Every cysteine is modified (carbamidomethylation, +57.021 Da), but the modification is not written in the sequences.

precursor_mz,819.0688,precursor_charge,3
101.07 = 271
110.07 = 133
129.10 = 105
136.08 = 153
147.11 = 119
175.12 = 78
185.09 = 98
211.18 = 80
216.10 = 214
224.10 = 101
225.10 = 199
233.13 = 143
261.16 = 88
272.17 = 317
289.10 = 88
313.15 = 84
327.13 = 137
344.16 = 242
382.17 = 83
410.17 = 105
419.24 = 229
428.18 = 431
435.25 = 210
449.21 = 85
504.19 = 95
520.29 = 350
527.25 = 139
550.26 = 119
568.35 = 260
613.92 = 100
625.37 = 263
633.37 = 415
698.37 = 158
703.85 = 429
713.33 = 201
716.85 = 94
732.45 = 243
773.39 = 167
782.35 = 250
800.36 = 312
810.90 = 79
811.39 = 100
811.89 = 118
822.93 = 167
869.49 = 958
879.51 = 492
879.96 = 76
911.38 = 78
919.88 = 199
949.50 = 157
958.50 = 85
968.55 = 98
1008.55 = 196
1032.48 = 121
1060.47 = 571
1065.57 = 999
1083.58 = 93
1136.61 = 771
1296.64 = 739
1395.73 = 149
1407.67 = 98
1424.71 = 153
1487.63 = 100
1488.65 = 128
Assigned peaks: y(1)+ 147.11 | y(2)+ 261.16 | y(5)+ 568.35 | y(6)+ 625.37 | y(8)+ 869.49 | y(8)++ 435.25 | y(9)+ 968.55 | y(10)+ 1083.58 | y(14)+ 1395.73 | y(14)++ 698.37 | b(2)+ 225.10 | b(5)+ 550.26 | b(6)+ 713.33 | b(7)+ 800.36 | b(8)++ 449.21 | b(9)+ 1060.47 | b(14)+ 1487.63 | y(1)-H2O+ 129.10 | y(10)-H2O+ 1065.57 | y(11)-H2O+ 1136.61 | b(7)-H2O+ 782.35 | b(20)-H2O++ 1032.48 | internal SP 185.09 | internal SGA 216.10 | internal PSGA 313.15 | internal PSGAD 428.18 | internal PSGADV 527.25 | Imm-H 110.07 | Imm-Y 136.08 | b(14)+ M+1 1488.65
Suggested sequence: SHPDIYSPYPSGADVPFGPPLNK
Certainty: 0.99
PTMs: none
Elemental formula: C114H163N27O34
Theoretical neutral mass: 2454.1856 Da
Explained intensity: 54%
Backbone bonds with an ion: 13 of 22
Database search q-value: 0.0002
Species: Gallus gallus
Measured neutral mass: 2454.185 Da
Specificity: one end was not made by the enzyme

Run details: The peptides result from digestion with trypsin. Fragment spectra were generated by HCD and measured on Q Exactive.